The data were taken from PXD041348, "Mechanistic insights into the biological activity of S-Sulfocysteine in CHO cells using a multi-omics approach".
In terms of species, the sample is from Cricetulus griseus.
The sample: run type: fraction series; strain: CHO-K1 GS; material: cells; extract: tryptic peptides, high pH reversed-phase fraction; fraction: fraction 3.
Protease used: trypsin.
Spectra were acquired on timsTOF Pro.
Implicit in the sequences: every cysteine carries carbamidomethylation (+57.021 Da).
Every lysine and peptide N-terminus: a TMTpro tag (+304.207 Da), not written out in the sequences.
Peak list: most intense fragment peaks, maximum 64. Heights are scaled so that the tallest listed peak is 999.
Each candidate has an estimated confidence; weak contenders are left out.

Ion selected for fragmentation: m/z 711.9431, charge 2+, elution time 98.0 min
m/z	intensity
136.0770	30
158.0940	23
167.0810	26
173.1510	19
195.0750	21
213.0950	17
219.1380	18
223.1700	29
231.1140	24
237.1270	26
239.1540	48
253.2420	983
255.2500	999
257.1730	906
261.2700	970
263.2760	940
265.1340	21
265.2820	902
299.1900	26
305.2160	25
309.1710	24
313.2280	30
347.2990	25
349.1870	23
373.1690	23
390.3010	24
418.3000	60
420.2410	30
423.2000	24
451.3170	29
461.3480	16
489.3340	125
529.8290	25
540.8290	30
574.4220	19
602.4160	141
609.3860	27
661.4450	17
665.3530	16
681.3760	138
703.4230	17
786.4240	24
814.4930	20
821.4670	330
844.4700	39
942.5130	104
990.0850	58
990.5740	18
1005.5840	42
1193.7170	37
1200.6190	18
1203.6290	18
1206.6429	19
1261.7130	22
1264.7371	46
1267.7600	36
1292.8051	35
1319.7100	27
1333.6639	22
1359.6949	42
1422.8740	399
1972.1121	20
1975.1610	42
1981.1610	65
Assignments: y1 +K (451.32) | y3 +AS (609.39) | y5 +PD (821.47) | y7 +AI (1005.58) | b1 +I (418.30) | b2 +A (489.33) | b3 +I (602.42) | b5 +PD (814.49) | a1 (390.30) | a3 (574.42) | precursor-NH3++ (703.42) | precursor (1422.87)
Possible peptides:
#1 IAIPDASK: 0.90
Modifications: only the fixed ones
Molecular formula: C52[13C]14H113N11[15N]4O18
Explained intensity: 15%
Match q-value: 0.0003
Measured neutral mass: 1421.872 Da